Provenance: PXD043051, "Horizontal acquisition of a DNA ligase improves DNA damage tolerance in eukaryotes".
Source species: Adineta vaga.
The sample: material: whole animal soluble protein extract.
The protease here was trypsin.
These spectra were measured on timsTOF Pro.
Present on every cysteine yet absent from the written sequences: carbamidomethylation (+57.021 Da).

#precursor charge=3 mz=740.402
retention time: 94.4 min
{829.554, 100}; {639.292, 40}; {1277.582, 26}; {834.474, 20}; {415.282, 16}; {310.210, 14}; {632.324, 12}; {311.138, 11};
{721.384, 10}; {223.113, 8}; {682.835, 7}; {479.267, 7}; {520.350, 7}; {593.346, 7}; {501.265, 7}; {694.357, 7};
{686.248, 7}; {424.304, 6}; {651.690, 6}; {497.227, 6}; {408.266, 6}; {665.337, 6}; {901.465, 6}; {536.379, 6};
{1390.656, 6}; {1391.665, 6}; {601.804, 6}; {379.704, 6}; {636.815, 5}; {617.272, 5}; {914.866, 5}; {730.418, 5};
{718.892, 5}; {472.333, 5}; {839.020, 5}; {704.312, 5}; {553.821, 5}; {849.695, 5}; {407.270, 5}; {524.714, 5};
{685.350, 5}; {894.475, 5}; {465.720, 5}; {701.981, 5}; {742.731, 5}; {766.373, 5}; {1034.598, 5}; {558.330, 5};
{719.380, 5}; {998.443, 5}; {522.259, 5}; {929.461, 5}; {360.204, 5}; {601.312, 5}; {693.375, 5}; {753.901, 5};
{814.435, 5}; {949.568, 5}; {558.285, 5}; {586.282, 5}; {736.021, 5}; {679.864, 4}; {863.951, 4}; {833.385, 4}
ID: YFLAHNSLTDDIPIVIIFK (0.90)
Mods: none; Chemical formula: C107H163N23O28; Calculated monoisotopic mass: 2218.2038 Da; Explained intensity: 47%; Backbone bonds with an ion: 8 of 18; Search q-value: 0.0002; Precursor neutral mass: 2218.184 Da; Order not shown by the fragments: Y1-F2, L3-H5, N6-S7, L8-D11, P13-I14, I17-K19
Peak annotations:
- 310.21: y5++
- 311.14: b2+
- 407.27: y3+
- 415.28: y7++
- 520.35: y4+
- 536.38: internal PIVII
- 632.32: b5+
- 639.29: b11++
- 829.55: y7+
- 833.39: b7+
- 929.46: b8-NH3+
- 1277.58: b11+
- 1390.66: b12+
- 1391.67: b12+ M+1